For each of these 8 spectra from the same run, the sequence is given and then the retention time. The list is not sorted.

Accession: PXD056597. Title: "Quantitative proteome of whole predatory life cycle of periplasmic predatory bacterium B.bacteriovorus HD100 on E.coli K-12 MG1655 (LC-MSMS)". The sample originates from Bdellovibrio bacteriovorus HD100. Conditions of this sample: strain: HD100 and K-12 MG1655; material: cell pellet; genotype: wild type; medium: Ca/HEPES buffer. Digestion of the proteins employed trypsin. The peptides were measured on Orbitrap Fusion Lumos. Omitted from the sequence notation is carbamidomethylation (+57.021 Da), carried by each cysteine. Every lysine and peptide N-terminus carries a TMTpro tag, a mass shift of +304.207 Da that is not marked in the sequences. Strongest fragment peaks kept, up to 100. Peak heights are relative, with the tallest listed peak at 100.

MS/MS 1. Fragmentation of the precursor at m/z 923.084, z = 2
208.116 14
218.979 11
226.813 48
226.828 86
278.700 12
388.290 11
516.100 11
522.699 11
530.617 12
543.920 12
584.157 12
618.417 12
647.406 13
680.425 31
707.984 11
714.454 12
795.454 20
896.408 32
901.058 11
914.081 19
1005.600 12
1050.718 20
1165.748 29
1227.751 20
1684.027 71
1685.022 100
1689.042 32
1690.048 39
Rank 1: TVLKDQTK
Chance of being right: 95%
Matched peaks:
680.425  y3
795.454  y4
1227.751  y5
618.417  b3
1050.718  b4
1165.748  b5
647.406  b6++
914.081  precursor-H2O++
tR = 48.4 min

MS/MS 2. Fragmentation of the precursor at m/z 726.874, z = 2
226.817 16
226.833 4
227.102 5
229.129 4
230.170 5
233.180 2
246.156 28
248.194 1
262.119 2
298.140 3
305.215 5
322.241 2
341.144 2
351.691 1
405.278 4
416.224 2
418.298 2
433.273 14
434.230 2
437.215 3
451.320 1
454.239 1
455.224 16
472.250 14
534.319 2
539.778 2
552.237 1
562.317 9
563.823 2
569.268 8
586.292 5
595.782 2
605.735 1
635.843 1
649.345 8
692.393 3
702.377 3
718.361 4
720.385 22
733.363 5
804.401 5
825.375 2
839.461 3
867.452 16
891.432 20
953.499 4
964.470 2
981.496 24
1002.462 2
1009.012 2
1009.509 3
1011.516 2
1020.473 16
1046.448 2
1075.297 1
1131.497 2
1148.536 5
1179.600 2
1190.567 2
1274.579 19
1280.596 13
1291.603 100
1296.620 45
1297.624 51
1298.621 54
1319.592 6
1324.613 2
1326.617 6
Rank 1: QESAFNPEAR
Chance of being right: 99%
Matched peaks:
246.156  y2
472.250  y4
586.292  y5
733.363  y6
804.401  y7
891.432  y8
1020.473  y9
433.273  b1
562.317  b2
649.345  b3
720.385  b4
867.452  b5
981.496  b6
229.129  y2-NH3
454.239  y4-H2O
455.224  y4-NH3
569.268  y5-NH3
437.215  y8-H2O++
1002.462  y9-H2O
702.377  b4-H2O
964.470  b6-NH3
1190.567  b8-NH3
405.278  a1
534.319  a2
692.393  a4
839.461  a5
953.499  a6
718.361  precursor-NH3++
298.140  internal PEA
341.144  internal NPE
305.215  intact tag
tR = 42.8 min

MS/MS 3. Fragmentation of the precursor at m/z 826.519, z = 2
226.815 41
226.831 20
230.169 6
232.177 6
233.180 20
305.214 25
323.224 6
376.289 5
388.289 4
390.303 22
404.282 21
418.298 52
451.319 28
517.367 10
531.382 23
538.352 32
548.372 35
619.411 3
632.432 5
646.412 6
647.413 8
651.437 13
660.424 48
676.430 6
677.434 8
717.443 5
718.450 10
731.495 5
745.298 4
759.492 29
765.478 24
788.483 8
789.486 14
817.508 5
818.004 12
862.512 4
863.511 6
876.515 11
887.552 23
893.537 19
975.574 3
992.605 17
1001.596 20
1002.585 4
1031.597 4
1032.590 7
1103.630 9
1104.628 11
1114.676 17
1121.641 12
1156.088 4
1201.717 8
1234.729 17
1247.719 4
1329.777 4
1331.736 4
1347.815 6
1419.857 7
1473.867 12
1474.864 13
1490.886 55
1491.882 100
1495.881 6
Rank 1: ILEVQNLSK
Chance of being right: 99%
Matched peaks:
451.319  y1
538.352  y2
651.437  y3
765.478  y4
893.537  y5
992.605  y6
1121.641  y7
1234.729  y8
418.298  b1
531.382  b2
660.424  b3
759.492  b4
887.552  b5
1001.596  b6
1114.676  b7
1201.717  b8
876.515  y5-NH3
975.574  y6-NH3
1103.630  y7-H2O
1104.628  y7-NH3
390.303  a1
632.432  a3
731.495  a4
817.508  precursor-H2O++
818.004  precursor-NH3++
305.214  intact tag
Probably mixed in: VIEAAWGAPK [z=2] - b2 517.367, y2 548.372, y3 619.411, b3 646.412, y4 676.430, b4 717.443, b5 788.483, y5 862.512
tR = 73.3 min

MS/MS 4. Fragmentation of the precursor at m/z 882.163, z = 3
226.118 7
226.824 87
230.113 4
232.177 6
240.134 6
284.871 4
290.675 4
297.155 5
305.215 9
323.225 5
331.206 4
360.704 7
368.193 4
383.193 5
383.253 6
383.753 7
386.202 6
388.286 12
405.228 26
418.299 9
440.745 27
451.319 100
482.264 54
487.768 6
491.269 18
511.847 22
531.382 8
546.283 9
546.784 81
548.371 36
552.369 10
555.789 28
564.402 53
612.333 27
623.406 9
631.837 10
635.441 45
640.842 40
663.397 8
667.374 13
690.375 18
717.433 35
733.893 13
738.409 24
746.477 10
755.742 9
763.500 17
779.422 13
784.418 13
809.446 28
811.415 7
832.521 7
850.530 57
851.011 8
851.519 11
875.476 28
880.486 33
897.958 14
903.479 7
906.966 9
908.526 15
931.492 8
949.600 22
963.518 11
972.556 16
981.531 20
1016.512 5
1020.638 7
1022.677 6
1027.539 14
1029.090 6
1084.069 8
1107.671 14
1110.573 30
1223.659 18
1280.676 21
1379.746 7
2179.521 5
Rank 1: NFTAAATELGVSASAVSQAIK
Chance of being right: 99%
Matched peaks:
451.319  y1
564.402  y2
635.441  y3
763.500  y4
850.530  y5
949.600  y6
1020.638  y7
1107.671  y8
667.374  b3
738.409  b4
809.446  b5
880.486  b6
981.531  b7
1110.573  b8
1223.659  b9
1280.676  b10
1379.746  b11
746.477  y4-NH3
832.521  y5-H2O
963.518  b7-H2O
230.113  internal ASA
386.202  internal AVSQ
305.215  intact tag
tR = 86.5 min

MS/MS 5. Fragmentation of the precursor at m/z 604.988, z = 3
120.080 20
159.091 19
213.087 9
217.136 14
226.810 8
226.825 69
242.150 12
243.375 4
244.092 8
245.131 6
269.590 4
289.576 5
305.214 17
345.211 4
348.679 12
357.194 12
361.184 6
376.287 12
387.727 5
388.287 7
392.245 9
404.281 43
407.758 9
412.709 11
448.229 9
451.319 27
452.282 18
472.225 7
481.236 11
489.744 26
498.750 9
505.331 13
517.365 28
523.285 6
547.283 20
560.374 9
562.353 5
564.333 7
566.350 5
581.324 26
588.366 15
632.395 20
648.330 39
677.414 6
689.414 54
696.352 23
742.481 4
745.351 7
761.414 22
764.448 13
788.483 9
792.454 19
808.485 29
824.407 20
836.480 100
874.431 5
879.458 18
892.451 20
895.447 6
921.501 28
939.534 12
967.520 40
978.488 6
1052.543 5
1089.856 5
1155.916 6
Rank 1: SITWEMLTSVGER
Chance of being right: 99%
Matched peaks:
361.184  y3
547.283  y5
648.330  y6
761.414  y7
892.451  y8
392.245  b1
505.331  b2
792.454  b4
921.501  b5
1052.543  b6
874.431  y8-H2O
588.366  b3-H2O
159.091  immonium W
305.214  intact tag
tR = 85.1 min

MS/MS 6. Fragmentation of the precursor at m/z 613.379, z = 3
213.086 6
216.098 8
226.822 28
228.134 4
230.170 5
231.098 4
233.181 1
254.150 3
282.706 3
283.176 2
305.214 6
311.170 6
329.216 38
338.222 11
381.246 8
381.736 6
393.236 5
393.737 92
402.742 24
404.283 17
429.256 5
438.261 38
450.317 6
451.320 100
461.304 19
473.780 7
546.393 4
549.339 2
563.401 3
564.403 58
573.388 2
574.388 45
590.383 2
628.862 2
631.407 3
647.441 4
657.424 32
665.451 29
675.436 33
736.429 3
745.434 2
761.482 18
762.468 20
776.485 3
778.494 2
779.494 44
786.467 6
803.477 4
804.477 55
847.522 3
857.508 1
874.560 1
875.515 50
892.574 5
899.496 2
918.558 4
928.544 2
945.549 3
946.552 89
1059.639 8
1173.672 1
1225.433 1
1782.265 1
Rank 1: VGLTEAAINTLK
Chance of being right: 99%
Matched peaks:
451.320  y1
564.403  y2
282.706  y2++
665.451  y3
779.494  y4
892.574  y5
404.283  b1
461.304  b2
574.388  b3
675.436  b4
804.477  b5
875.515  b6
946.552  b7
1059.639  b8
1173.672  b9
647.441  y3-H2O
761.482  y4-H2O
762.468  y4-NH3
381.246  y4-H2O++
381.736  y4-NH3++
874.560  y5-H2O
657.424  b4-H2O
786.467  b5-H2O
857.508  b6-H2O
928.544  b7-H2O
546.393  a3
776.485  a5
847.522  a6
918.558  a7
213.086  internal TE-H2O
216.098  internal NT
228.134  internal IN
231.098  internal TE
305.214  intact tag
tR = 80.0 min

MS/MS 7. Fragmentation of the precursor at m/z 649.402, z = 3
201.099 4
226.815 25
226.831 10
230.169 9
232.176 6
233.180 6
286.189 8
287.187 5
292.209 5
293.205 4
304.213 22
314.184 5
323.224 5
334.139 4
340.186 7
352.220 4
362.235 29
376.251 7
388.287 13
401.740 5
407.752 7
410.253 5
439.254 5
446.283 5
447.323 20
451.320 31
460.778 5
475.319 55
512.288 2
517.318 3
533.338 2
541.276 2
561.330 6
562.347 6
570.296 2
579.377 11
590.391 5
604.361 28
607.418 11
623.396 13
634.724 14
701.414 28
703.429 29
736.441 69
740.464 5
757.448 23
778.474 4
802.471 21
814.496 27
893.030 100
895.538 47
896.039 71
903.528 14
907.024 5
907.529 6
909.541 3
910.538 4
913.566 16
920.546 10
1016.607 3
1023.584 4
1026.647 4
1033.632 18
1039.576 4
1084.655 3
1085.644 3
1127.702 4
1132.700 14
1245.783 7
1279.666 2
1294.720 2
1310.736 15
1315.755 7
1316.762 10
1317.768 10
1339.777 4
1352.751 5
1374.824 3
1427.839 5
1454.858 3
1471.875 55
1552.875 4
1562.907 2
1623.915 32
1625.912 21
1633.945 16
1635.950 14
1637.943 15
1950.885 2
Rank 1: GIPELVLTPDRK
Chance of being right: 99%
Matched peaks:
451.320  y1
607.418  y2
304.213  y2++
410.253  y4++
920.546  y5
460.778  y5++
1033.632  y6
517.318  y6++
1132.700  y7
1245.783  y8
623.396  y8++
1374.824  y9
1471.875  y10
736.441  y10++
362.235  b1
475.319  b2
701.414  b4
814.496  b5
913.566  b6
1026.647  b7
1127.702  b8
1339.777  b10
590.391  y2-NH3
802.471  y4-NH3
401.740  y4-NH3++
903.528  y5-NH3
1016.607  y6-NH3
1454.858  y10-NH3
447.323  a2
340.186  internal IPE
439.254  internal PELV
tR = 74.0 min

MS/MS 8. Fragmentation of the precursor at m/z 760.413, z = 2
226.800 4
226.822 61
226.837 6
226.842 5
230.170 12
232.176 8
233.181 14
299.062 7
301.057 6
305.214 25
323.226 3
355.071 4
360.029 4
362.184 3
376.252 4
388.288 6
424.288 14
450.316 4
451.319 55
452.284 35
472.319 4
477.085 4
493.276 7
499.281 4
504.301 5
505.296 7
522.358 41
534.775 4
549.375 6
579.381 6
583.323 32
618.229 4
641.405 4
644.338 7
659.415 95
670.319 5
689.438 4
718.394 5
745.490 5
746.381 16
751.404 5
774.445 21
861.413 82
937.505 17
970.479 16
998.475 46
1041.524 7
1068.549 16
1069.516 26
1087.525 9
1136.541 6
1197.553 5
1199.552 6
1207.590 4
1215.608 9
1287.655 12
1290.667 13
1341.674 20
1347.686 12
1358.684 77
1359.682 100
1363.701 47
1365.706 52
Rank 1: FMYDHAK
Chance of being right: 99%
Matched peaks:
451.319  y1
522.358  y2
659.415  y3
774.445  y4
937.505  y5
1068.549  y6
534.775  y6++
452.284  b1
583.323  b2
746.381  b3
861.413  b4
998.475  b5
1069.516  b6
641.405  y3-H2O
424.288  a1
718.394  a3
970.479  a5
751.404  precursor-H2O++
305.214  intact tag
tR = 53.0 min